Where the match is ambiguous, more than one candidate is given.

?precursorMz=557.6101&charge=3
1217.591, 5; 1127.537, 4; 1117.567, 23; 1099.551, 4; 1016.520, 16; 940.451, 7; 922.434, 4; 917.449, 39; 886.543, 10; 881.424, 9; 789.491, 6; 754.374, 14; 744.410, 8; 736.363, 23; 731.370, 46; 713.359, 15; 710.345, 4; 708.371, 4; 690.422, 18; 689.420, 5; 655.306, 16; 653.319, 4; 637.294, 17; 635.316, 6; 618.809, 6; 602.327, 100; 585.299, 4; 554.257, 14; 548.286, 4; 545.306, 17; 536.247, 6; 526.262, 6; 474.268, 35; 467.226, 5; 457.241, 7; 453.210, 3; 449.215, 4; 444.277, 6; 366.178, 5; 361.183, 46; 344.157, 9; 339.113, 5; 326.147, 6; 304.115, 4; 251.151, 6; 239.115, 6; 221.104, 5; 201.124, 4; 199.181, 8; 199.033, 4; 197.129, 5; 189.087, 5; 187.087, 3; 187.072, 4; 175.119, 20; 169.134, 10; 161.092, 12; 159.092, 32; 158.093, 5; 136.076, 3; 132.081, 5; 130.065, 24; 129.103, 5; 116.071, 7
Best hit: TSDIHTVWEGAIGER
Posterior probability: 0.99
PTMs: none
Monoisotopic mass: 1669.8060 Da
Matched intensity: 76%
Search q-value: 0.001
Protein: NAD(P)-dependent alcohol dehydrogenase (adh, A0A0B7H1Q9)
Observed mass: 1669.808 Da
Termini: one end was not made by the enzyme
Residues whose order the peaks leave open: T1-S2, I4-H5, G13-E14
Peak annotations: y6 602.327, y3 361.183, y7 731.370, y8 917.449, y4 474.268, imm(W) 159.092, y10 1117.567, b7-H2O 736.363, y1 175.119, b6-H2O 637.294, y5 545.306, b6 655.306, y9 1016.520, y7-H2O 713.359, b5 554.257, b7 754.374, a2 161.092, y3-NH3 344.157, y4-NH3 457.241, b8 940.451, b5-H2O 536.247, int(HT) 239.115, a5 526.262, int(IH) 251.151, y11-H2O²⁺ 618.809, y1-NH3 158.093, b2 189.087, int(DIHT) 467.226, int(HT-H2O) 221.104, int(DIH) 366.178, int(EG) 187.072, int(TV) 201.124, y10-H2O 1099.551, b3 304.115, y6-NH3 585.299, int(SDIH) 453.210

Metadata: Conditions of this sample: organism: Treponema phagedenis; material: cell pellet. Protein digestion was performed with trypsin. Spectra from Q Exactive.